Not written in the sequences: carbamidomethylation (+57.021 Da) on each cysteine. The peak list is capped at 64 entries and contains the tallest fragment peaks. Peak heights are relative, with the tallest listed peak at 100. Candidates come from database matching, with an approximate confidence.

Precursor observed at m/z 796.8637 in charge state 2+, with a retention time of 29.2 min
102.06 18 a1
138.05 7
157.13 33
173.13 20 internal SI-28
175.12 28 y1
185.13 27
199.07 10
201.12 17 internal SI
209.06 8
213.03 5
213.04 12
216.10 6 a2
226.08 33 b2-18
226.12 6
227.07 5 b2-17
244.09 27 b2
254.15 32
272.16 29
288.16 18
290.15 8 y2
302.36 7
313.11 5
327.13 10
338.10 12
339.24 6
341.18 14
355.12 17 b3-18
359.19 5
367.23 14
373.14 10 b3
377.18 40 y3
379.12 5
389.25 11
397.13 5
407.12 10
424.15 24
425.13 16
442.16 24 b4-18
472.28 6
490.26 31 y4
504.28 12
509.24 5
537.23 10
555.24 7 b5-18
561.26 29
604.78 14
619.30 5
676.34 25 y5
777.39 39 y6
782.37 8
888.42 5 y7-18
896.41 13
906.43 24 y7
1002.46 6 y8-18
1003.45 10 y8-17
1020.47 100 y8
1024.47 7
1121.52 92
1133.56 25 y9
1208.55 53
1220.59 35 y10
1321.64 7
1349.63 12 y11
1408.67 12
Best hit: ENESINETWLSDR 99%
Formula: C66H101N19O27 | Mass error: +0.9 ppm | Intensity explained: 49% | Measured neutral mass: 1591.713 Da

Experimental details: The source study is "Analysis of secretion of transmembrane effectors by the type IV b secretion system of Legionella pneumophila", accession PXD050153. The sample material stems from Legionella pneumophila. Protease: trypsin. How were the spectra acquired? On Q Exactive, using HCD.